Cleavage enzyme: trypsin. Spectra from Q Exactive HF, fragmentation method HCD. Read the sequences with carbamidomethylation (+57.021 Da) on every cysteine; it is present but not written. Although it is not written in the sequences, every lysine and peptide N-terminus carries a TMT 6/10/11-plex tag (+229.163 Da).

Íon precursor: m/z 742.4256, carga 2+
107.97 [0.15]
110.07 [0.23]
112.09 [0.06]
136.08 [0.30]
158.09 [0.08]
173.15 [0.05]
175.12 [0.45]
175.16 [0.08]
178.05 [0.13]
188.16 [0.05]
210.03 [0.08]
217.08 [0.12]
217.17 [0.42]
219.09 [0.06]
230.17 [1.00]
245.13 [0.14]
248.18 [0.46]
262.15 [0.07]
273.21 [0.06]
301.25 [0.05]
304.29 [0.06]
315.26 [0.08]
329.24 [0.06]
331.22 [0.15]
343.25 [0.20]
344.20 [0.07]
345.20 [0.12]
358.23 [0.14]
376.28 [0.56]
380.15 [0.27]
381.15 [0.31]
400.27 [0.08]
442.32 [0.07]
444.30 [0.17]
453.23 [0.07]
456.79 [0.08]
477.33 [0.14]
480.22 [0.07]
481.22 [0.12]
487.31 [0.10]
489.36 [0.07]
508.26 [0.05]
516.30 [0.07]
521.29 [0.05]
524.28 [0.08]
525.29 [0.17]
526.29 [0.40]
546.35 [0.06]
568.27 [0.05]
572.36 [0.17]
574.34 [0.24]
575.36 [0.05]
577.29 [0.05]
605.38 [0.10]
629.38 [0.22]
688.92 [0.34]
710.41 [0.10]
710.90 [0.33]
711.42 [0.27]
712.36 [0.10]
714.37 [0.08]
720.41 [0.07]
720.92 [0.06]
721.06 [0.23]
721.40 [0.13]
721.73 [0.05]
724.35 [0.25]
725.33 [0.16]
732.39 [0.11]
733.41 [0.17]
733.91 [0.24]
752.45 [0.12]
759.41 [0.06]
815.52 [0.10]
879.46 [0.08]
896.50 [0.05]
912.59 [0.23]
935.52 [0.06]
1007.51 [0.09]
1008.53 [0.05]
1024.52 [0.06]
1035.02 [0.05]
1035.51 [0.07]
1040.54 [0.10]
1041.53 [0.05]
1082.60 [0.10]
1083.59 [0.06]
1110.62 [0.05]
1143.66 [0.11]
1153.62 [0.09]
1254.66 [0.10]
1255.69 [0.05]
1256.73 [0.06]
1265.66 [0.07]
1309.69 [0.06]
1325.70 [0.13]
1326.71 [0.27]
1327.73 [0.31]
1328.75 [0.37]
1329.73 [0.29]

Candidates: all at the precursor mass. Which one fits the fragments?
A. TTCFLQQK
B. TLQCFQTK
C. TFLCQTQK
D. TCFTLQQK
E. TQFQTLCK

B, which is TLQCFQTK. b and y ions matched to peaks: 3 for A, 12 for B, 5 for C, 3 for D and 3 for E.

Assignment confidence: firm
What each peak is: 230.17 [whole tag] | 331.22 [b1] | 376.28 [y1] | 444.30 [b2] | 477.33 [y2] | 572.36 [b3] | 605.38 [y3] | 714.37 [b4-H2O] | 732.39 [b4] | 733.41 [prec-H2O^2+] | 733.91 [prec-NH3^2+] | 752.45 [y4] | 879.46 [b5] | 1007.51 [b6] | 1040.54 [y6] | 1153.62 [y7]